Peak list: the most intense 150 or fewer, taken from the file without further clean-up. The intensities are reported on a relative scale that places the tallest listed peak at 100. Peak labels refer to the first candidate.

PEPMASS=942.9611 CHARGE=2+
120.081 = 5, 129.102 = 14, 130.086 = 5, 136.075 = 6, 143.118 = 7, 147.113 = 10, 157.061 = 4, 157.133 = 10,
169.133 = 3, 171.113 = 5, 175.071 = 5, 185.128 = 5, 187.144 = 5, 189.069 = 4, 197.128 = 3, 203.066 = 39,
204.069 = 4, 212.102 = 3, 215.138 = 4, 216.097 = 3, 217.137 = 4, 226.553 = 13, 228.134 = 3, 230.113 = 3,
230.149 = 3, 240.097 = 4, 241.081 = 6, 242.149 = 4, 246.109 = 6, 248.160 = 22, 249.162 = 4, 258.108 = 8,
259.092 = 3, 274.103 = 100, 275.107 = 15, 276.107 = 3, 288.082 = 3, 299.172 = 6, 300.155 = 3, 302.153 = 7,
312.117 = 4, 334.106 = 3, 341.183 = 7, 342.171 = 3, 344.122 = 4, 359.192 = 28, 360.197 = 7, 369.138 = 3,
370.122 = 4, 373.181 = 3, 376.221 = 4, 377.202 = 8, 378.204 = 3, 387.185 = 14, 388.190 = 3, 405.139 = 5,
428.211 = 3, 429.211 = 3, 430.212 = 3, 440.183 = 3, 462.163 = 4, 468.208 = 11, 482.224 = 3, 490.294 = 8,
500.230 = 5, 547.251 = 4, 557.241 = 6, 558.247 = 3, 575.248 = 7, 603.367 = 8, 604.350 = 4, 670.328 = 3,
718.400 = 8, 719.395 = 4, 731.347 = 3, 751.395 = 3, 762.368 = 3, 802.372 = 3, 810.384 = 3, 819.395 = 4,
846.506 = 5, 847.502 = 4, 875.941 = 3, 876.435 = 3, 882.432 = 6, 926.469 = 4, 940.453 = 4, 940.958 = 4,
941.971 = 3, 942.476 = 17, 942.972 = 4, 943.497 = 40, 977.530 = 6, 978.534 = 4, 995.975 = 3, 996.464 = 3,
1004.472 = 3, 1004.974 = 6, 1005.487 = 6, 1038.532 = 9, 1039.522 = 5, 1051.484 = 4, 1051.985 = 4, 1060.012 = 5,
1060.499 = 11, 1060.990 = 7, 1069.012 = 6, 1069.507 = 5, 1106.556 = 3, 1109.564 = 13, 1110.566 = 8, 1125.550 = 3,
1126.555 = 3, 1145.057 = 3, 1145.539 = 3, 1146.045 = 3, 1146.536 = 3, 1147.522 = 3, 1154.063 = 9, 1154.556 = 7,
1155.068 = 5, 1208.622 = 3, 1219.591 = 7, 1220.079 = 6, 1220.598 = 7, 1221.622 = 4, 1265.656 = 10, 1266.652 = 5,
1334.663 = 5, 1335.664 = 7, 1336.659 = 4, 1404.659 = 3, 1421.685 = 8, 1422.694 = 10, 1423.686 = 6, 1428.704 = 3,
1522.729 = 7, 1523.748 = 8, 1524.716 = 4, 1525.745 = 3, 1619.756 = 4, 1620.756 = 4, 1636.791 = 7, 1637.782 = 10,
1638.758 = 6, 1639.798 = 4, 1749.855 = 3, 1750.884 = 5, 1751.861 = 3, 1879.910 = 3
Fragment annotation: 120.081 [imm F]; 129.102 [y1-H2O]; 130.086 [y1-NH3]; 136.075 [imm Y]; 143.118 [a2]; 147.113 [y1]; 171.113 [b2]; 359.192 [y3-NH3]; 360.197 [y3-NH3 M+1]; 376.221 [y3]; 440.183 [b5-NH3]; 751.395 [y6]; 882.432 [y7]; 1038.532 [y9]; 1109.564 [y10]; 1110.566 [y10 M+1]; 1208.622 [y11]; 1265.656 [y12]; 1266.652 [y12 M+1]; 1428.704 [y13]; 1525.745 [y14-NH3]
Suggested sequence: LGDGNYGVAGVMFDITQK
Estimated confidence: more likely than not
Alternatives: LGDGNYGVAGVMFDIQTK, less likely
These differ by one swap of neighbours.
Observed mass: 1883.908 Da

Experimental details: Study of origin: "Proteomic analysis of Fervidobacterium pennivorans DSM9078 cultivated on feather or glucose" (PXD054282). Organism(s): Fervidobacterium pennivorans DSM 9078. Sample conditions: strain: DSM 9078; genome: CP003260. Enzyme: trypsin. What were the spectra measured on? Orbitrap Exploris 480.